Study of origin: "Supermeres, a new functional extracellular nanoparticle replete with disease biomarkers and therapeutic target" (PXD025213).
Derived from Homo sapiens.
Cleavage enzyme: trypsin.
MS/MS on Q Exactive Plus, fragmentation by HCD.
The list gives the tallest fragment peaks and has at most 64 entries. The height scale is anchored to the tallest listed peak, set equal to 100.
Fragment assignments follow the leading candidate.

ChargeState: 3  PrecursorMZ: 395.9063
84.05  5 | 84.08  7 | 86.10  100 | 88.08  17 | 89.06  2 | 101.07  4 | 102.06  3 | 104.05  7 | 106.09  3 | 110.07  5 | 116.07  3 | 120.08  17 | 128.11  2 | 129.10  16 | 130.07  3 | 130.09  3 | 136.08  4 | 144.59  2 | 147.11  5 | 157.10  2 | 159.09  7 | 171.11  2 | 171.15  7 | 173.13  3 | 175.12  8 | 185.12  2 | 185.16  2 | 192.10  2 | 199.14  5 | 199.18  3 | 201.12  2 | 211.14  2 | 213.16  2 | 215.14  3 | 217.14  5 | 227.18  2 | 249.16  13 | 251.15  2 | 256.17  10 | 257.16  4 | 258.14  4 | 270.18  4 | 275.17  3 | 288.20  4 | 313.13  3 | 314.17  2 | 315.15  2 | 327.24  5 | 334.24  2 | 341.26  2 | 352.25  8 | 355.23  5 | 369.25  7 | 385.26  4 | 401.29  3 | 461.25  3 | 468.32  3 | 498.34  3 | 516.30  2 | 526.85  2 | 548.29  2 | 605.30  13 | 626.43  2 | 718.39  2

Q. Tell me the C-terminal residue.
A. Lysine (K).

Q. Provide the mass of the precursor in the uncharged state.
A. The calculation (m/z − 1.00728) × 3 returns 1184.697 Da.

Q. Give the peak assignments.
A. y(1) (147.11), y(2) (275.17), y(3) (461.25), y(4) (548.29), y(5) (605.30), y(6) (718.39), b(2) (199.14), b(3) (256.17), b(4) (355.23), b(5) (468.32), y(1)-18 (129.10), y(1)-17 (130.09), y(2)-18 (257.16), y(2)-17 (258.14), a(2) (171.15), a(4) (327.24), int. VG (157.10), int. LG (171.11), int. VL-28 (185.16), int. LL-28 (199.18), int. VL (213.16), int. LL (227.18), int. GVL (270.18), int. WQ (315.15), int. VGVL (369.25), Imm-Q-17 (84.05), Imm-K-17 (84.08), Imm-L/I (86.10), Imm-Q (101.07), Imm-W (159.09)

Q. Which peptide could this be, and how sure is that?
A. VVGVLLGSWQK 0.99

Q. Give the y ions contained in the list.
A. y1, y2, y3, y4, y5 and y6.